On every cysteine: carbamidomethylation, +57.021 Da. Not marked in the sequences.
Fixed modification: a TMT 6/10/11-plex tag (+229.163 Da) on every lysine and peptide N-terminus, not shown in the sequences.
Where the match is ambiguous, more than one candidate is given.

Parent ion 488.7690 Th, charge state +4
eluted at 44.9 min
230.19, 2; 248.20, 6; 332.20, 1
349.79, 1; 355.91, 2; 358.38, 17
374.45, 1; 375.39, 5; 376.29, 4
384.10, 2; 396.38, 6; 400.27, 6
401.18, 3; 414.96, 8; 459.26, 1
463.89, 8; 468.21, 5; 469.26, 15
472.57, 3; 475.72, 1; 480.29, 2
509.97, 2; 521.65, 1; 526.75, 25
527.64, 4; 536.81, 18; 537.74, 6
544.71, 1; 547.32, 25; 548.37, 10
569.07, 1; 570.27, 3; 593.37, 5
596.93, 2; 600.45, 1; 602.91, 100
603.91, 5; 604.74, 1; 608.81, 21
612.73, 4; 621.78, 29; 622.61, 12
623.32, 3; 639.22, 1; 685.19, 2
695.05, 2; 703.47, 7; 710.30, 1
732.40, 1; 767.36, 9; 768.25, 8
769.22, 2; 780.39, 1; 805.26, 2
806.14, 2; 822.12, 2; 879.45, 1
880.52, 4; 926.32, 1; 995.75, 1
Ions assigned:
y6++	468.21
y7++	536.81
y8++	593.37
y9++	621.78
y9+++	414.96
y10++	703.47
y10+++	469.26
b2	400.27
b3	547.32
b5	767.36
b6	880.52
y7+++ or y1-H2O	358.38
b9-H2O++ or b9-NH3++	608.81
b3 isotope	548.37
Sequence: LGFYGLHESDLDK (99%)
Chemical formula: C84[13C]8H140N18[15N]2O26; Bond coverage: 6 of 12; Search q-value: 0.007; Species: Mus musculus; Neutral mass: 1951.047 Da; Order taken from the database: L1-G2, E8-K13

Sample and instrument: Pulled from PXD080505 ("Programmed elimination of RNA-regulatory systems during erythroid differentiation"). The study covers Homo sapiens and Mus musculus. Conditions of this sample: material: sorted blood reticulocytes; method: TMT multiplexed, SPS-MS3 with FAIMS; fraction: BPRP fraction 02. Peptides were generated by digestion with trypsin. Peptides were fragmented with CID. Low-resolution MS/MS; allow 0.5 m/z on fragment masses.